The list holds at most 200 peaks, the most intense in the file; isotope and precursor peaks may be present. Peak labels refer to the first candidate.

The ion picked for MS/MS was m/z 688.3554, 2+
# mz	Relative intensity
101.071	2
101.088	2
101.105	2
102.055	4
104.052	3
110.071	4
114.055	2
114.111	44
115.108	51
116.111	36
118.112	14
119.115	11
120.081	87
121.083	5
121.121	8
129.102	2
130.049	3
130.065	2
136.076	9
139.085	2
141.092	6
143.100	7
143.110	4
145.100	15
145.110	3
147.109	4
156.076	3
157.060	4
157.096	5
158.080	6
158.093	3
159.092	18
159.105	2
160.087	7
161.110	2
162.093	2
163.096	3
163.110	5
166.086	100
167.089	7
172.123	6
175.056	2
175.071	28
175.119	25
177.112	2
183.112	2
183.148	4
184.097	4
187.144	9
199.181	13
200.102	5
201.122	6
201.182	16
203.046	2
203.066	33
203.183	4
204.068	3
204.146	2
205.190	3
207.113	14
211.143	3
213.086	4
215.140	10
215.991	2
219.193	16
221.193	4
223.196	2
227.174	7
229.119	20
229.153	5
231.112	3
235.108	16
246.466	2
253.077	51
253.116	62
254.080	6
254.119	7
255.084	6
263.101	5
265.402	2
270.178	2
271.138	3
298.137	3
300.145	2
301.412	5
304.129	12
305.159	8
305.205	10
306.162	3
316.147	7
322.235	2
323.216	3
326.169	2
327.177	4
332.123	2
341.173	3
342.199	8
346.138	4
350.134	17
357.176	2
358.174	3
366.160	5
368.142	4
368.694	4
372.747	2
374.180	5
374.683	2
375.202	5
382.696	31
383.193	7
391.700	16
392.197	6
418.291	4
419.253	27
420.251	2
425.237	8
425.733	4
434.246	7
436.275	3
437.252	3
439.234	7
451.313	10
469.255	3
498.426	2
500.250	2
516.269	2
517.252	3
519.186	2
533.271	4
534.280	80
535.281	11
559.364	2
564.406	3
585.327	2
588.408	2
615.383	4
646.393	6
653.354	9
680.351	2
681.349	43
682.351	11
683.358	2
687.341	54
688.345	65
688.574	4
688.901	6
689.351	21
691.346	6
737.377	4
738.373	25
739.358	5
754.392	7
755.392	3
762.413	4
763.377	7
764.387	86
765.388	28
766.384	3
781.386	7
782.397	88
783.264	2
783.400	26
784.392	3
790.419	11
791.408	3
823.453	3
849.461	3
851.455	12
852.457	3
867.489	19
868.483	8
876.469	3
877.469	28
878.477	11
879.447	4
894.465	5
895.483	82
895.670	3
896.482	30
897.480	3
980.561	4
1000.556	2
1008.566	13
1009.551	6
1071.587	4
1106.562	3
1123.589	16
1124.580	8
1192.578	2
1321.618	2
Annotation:
| m/z | ion |
|---|---|
| 166.086 | y1 |
| 253.116 | y2 |
| 368.142 | y3 |
| 419.253 | b1 |
| 534.280 | b2 |
| 681.349 | b3 |
| 782.397 | b4 |
| 895.483 | b5 |
| 1008.566 | b6 |
| 1123.589 | b7 |
| 235.108 | y2-H2O |
| 350.134 | y3-H2O |
| 516.269 | b2-H2O |
| 517.252 | b2-NH3 |
| 764.387 | b4-H2O |
| 877.469 | b5-H2O |
| 1106.562 | b7-NH3 |
| 653.354 | a3 |
| 867.489 | a5 |
| 175.071 | int(DS-CO) |
| 187.144 | int(TL-CO) |
| 199.181 | int(LI-CO) |
| 201.122 | int(ID-CO) |
| 203.066 | int(DS) |
| 215.140 | int(TL) |
| 227.174 | int(LI) |
| 229.119 | int(ID) |
| 263.101 | int(DF) |
| 298.137 | int(IDS-H2O) |
| 316.147 | int(IDS) |
| 342.199 | int(LID) |
| 114.111 | reporter ion |
| 115.108 | reporter ion |
| 116.111 | reporter ion |
| 118.112 | reporter ion |
| 119.115 | reporter ion |
| 121.121 | reporter ion |
| 167.089 | y1 isotope |
| 204.068 | int(DS) isotope |
| 254.119 | y2 isotope |
| 535.281 | b2 isotope |
| 682.351 | b3 isotope |
| 683.358 | b3 2nd isotope |
| 765.388 | b4-H2O isotope |
| 783.400 | b4 isotope |
| 878.477 | b5-H2O isotope |
| 896.482 | b5 isotope |
| 897.480 | b5 2nd isotope |
Candidates, best first:
  [iTRAQ8plex]-NDFTLIDSF - near certain
Molecular formula: C56[13C]7H94N13[15N]O20
Calculated monoisotopic mass: 1374.6974 Da
Bond coverage: 8 of 8
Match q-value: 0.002
Protein match: Bis(5'-nucleosyl)-tetraphosphatase [asymmetrical] (C7M84_018352, A0A3R7NQ35)
Protein positions: 66-74
Termini: one end was not made by the enzyme

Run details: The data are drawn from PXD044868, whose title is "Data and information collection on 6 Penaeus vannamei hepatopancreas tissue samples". Organism(s): Penaeus vannamei. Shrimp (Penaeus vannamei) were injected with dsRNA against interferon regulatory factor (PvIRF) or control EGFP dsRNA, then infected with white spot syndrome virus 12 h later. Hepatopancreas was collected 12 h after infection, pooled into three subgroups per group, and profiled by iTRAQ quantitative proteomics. Digestion: trypsin. Analysis was carried out on Q Exactive HF.